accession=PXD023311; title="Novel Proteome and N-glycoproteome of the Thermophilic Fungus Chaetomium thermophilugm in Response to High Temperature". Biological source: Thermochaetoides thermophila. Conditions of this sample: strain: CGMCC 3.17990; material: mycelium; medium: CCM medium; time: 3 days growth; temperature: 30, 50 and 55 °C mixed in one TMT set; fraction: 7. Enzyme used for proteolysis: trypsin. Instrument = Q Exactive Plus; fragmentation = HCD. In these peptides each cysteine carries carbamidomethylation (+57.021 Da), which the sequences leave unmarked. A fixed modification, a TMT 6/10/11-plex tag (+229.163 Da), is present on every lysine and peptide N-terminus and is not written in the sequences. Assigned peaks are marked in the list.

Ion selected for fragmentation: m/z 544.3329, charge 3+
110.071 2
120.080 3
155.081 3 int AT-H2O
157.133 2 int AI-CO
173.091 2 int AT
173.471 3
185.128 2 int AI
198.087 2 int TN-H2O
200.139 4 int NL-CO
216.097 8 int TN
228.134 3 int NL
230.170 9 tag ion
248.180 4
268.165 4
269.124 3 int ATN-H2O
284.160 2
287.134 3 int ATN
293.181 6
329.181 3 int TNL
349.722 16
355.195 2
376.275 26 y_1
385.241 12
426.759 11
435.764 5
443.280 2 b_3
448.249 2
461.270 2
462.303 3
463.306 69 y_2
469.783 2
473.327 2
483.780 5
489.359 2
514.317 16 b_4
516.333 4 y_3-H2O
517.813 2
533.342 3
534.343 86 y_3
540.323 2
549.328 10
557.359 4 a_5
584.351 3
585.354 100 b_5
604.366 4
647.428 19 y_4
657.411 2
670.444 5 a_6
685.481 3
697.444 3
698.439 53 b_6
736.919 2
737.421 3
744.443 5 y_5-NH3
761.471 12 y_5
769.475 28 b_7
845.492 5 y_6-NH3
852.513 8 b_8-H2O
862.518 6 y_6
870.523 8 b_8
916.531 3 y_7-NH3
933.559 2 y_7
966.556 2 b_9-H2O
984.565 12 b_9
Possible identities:
#1 GVGAAIATNLASK | 99%
Calculated monoisotopic mass: 1629.9820 Da; Mass error: -3.1 ppm; Intensity explained: 81%; Backbone bonds with an ion: 10 of 12; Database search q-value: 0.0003; Protein: Ketoreductase domain-containing protein (CTHT_0063500, G0SEE9); Protein positions: 18-30; Neutral mass: 1629.977 Da; Order not shown by the fragments: G1-G3